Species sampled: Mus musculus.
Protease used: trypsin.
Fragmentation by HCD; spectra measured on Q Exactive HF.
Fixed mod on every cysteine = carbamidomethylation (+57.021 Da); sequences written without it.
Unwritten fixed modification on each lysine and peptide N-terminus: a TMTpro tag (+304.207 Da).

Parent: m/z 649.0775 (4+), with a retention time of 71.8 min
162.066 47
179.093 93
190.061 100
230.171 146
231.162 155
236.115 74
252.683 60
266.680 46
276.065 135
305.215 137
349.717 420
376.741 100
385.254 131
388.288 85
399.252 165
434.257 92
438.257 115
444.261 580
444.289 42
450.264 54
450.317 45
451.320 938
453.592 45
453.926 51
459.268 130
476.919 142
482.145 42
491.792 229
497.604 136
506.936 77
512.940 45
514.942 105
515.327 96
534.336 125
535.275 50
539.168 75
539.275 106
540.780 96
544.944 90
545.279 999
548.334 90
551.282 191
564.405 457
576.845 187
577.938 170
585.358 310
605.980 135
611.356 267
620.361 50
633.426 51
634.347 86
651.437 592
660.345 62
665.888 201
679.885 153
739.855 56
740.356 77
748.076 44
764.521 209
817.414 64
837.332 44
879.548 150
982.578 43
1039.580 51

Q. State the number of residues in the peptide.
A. Its length is 17 residues.

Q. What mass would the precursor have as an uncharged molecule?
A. Mass (neutral) 2592.281 Da, computed as (m/z − 1.00728) × 4.

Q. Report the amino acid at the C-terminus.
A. Lysine, symbol K.

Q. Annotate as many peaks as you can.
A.
  451.320 y(1) +K
  564.405 y(2) +L
  651.437 y(3) +S
  764.521 y(4) +L
  879.548 y(5) +D
  1039.580 y(6) +C
  231.162 b(1)(2+) +R
  266.680 b(2)(2+) +A
  540.780 b(7)(2+)
  633.426 y(3)-H2O
  515.327 b(2)-NH3
  349.717 b(4)-H3PO4(2+)
  399.252 b(5)-H3PO4(2+)
  982.578 b(7)-H3PO4
  491.792 b(7)-H3PO4(2+)
  548.334 b(8)-H3PO4(2+)
  576.845 b(9)-H3PO4(2+)
  660.345 b(10)-H3PO4(2+)
  305.215 cleaved tag

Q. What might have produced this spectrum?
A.
#1 RAPS[+79.9663]VANIGS[+79.9663]HCDLSLK | 99%

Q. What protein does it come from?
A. Filamin-A (Flna, Q8BTM8), residues 2149 to 2165.

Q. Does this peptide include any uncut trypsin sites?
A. The enzyme failed to cut after R1, giving a count of 1.